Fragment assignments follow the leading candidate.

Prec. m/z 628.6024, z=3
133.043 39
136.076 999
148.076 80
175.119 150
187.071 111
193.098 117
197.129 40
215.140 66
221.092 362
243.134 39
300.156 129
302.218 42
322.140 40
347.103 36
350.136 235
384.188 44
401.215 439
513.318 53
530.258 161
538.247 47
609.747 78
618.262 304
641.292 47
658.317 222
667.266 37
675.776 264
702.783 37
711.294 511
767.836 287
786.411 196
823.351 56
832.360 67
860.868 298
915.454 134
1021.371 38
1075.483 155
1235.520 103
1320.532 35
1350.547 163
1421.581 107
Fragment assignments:
* 175.119 = y1 +R
* 401.215 = y3 +PE
* 530.258 = y4 +E
* 658.317 = y5 +Q
* 786.411 = y6 +K
* 915.454 = y7 +E
* 1075.483 = y8 +C[Carbamidomethyl]
* 538.247 = y8++
* 1235.520 = y9 +C[Carbamidomethyl]
* 618.262 = y9++
* 1350.547 = y10 +D
* 675.776 = y10++
* 1421.581 = y11 +A
* 711.294 = y11++
* 767.836 = y12++ +L
* 832.360 = y13++ +E
* 860.868 = y14++ +G
* 221.092 = b2 +YG
* 350.136 = b3 +E
* 384.188 = y3-NH3
* 641.292 = y5-NH3
* 609.747 = y9-NH3++
* 667.266 = y10-NH3++
* 702.783 = y11-NH3++
* 823.351 = y13-H2O++
* 193.098 = a2
* 322.140 = a3
* 187.071 = internal-GE
* 215.140 = internal-EL-CO
* 243.134 = internal-EL
* 300.156 = internal-GEL
* 347.103 = internal-ADC[Carbamidomethyl]
* 133.043 = Imm-C(cam)
* 136.076 = Imm-Y
Rank 1: YGELADC[Carbamidomethyl]C[Carbamidomethyl]EKQEPER
Assignment confidence: 0.99
Modifications: carbamidomethylation on C7 and carbamidomethylation on C8 | Elemental formula: C76H118N22O30S2 | Calculated mass: 1882.7826 Da | Mass error: +1.5 ppm | Intensity explained: 95% | Bonds covered: 13 of 14 | Precursor neutral mass: 1882.785 Da

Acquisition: Sample: Ursus arctos arctos. For digestion, trypsin was used. Spectra were recorded on Q Exactive HF using HCD fragmentation.